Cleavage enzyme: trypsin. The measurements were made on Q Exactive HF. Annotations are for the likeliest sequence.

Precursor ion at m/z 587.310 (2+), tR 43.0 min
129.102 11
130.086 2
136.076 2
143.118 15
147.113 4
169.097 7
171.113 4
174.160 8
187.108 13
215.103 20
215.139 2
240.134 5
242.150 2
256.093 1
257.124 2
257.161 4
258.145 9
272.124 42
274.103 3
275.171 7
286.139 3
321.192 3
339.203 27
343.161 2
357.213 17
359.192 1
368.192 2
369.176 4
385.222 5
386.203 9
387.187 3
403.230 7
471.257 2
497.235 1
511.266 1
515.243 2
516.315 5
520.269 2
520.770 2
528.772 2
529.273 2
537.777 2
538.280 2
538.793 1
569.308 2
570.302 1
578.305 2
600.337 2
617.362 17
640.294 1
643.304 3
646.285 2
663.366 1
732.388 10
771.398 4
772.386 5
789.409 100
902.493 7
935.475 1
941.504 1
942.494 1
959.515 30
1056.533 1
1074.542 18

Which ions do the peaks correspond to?
ion	m/z
y1 +K	147.113
y2 +Q	275.171
y3 +Q	403.230
y4 +L	516.315
y5 +T	617.362
y6 +D	732.388
y7 +G	789.409
y8 +I	902.493
y9 +G	959.515
y10 +D	1074.542
y10²⁺	537.777
b2 +VD	215.103
b3 +G	272.124
y1-H2O	129.102
y1-NH3	130.086
y2-H2O	257.161
y2-NH3	258.145
y3-H2O	385.222
y3-NH3	386.203
y5-NH3	600.337
y7-NH3	772.386
y9-H2O	941.504
y9-NH3	942.494
y9-H2O²⁺	471.257
y10-H2O	1056.533
y10-H2O²⁺	528.772
b7-H2O	640.294
a2	187.108
precursor-H2O²⁺	578.305
internal GI-CO	143.118
internal GI	171.113
internal TL	215.139
internal LQ	242.150
internal GDT-H2O	256.093
internal QQ	257.124
internal GDT	274.103
internal DGI	286.139
internal DGIG	343.161
internal IGDT	387.187
y10-H2O²⁺ 13C	529.273

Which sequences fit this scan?
1. VDGIGDTLQQK, 0.99

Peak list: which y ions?
y1, y2, y3, y4, y5, y6, y7, y8, y9 and y10.

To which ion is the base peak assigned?
m/z 789.409 corresponds to y7, i.e. the last 7 residues (GDTLQQK), charge 1+.

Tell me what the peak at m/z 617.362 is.
The peak at m/z 617.362 belongs to y5, i.e. the last 5 residues (TLQQK), charge 1+.